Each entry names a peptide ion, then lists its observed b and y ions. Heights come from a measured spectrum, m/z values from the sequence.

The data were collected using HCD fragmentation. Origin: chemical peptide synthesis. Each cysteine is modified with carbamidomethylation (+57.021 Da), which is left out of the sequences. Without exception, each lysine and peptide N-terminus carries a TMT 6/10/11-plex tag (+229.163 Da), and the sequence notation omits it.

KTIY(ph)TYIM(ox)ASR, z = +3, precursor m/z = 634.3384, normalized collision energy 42
175.119:999 y1
262.151:250 y2
294.218:490 b1^2+
333.188:390 y3
344.742:729 b2^2+
401.284:619 b3^2+
480.223:30 y4
522.798:320 b4^2+
573.322:460 b5^2+
587.428:100 b1
654.854:380 b6^2+
688.476:20 b2
711.396:90 b7^2+
857.419:10 y7
863.948:10 b10^2+
1044.589:20 b4
1145.637:10 b5

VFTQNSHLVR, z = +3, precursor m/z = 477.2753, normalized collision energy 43
175.119:622 y1
262.669:159 y4^2+
274.187:232 y2
329.239:999 b1
387.271:463 y3
476.307:622 b2
524.330:188 y4
577.355:261 b3
611.362:174 y5
705.413:87 b4
725.405:72 y6
819.456:43 b5

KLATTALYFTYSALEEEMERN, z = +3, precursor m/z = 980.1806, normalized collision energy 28
289.162:110 y2
418.204:100 y3
487.326:100 b5^2+
522.845:450 b6^2+
549.245:90 y4
579.387:909 b7^2+
660.918:999 b8^2+
734.452:649 b9^2+
784.976:619 b10^2+
807.330:160 y6
866.508:380 b11^2+
910.024:280 b12^2+
945.542:230 b13^2+
1002.085:140 b14^2+
1049.457:280 y8
1066.606:130 b15^2+
1120.494:260 y9
1131.127:140 b16^2+
1195.648:130 b17^2+
1207.526:460 y10
1370.589:150 y11
1471.637:190 y12
1618.705:100 y13

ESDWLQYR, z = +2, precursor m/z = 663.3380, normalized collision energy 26
175.119:260 y1
338.182:50 y2
359.213:150 b1
446.245:50 b2
466.241:40 y3
561.272:989 b3
579.325:30 y4
747.351:250 b4
765.404:999 y5
860.435:250 b5
880.431:40 y6
967.463:180 y7
988.494:330 b6
1151.557:160 b7

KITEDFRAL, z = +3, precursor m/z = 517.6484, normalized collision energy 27
132.102:20 y1
203.139:20 y2
294.218:40 b1^2+
350.760:20 b2^2+
401.284:20 b3^2+
465.805:30 b4^2+
506.309:490 y4
523.318:999 b5^2+
596.853:20 b6^2+
621.336:10 y5
851.426:20 y7
964.510:10 y8

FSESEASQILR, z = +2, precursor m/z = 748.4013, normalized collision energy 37
175.119:999 y1
288.203:130 y2
377.239:370 b1
401.287:100 y3
464.271:180 b2
529.346:80 y4
593.313:430 b3
616.378:100 y5
680.345:290 b4
687.415:529 y6
809.388:909 b5
816.457:130 y7
880.425:639 b6
903.489:609 y8
967.457:549 b7
1032.532:220 y9
1095.516:949 b8
1119.564:909 y10
1208.600:270 b9
1321.684:440 b10

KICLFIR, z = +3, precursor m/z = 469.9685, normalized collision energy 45
175.119:999 y1
288.203:100 y2
294.218:250 b1^2+
350.760:360 b2^2+
430.775:879 b3^2+
435.271:110 y3
487.317:150 b4^2+
548.355:90 y4
560.851:30 b5^2+
587.428:70 b1
700.512:20 b2
708.386:130 y5
821.470:110 y6
860.543:30 b3

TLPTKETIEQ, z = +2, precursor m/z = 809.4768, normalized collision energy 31
147.076:40 y1
276.119:20 y2
331.218:310 b1
444.302:420 b2
500.334:60 b5^2+
564.855:170 b6^2+
587.829:20 y8^2+
615.379:549 b7^2+
642.402:20 b4
644.372:40 y9^2+
736.442:999 b9^2+
976.551:60 y6
999.660:20 b5
1077.599:40 y7
1128.703:40 b6
1174.652:629 y8
1229.751:40 b7
1287.736:190 y9
1471.877:20 b9

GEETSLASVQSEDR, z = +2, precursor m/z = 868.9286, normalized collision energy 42
175.119:999 y1
287.192:200 b1
290.146:370 y2
416.234:320 b2
419.188:50 y3
506.221:110 y4
545.277:260 b3
634.279:60 y5
646.325:190 b4
733.357:519 b5
820.380:70 y7
846.441:220 b6
891.417:70 y8
917.478:210 b7
1004.501:190 y9
1091.533:50 y10
1103.578:20 b9
1192.580:60 y11
1231.637:20 b10
1321.623:30 y12
1562.738:20 b13

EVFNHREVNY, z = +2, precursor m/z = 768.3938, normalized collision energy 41
182.081:40 y1
296.124:50 y2
359.213:819 b1
428.729:100 b5^2+
458.281:500 b2
506.780:110 b6^2+
571.301:120 b7^2+
605.350:500 b3
620.835:40 b8^2+
677.857:30 b9^2+
680.336:140 y5
719.393:999 b4
817.395:180 y6
856.451:280 b5
931.438:100 y7
1078.506:140 y8
1177.575:210 y9

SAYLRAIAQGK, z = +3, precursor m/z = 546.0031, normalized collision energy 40
317.202:150 b1
376.276:200 y1
388.239:340 b2
410.748:509 b5^2+
433.297:919 y2
446.266:140 b6^2+
543.353:80 y8^2+
551.303:769 b3
561.356:509 y3
602.356:120 b9^2+
630.867:70 b10^2+
632.393:999 y4
660.404:250 y10^2+
664.387:310 b4
745.477:230 y5
816.514:300 y6

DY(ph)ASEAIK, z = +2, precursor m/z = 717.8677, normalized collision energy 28
345.197:290 b1
376.276:999 y1
489.360:210 y2
560.397:480 y3
588.227:80 b2
659.264:140 b3
689.440:80 y4
776.472:190 y5
847.509:140 y6
875.339:330 b5
946.376:300 b6
1059.460:529 b7
1090.538:110 y7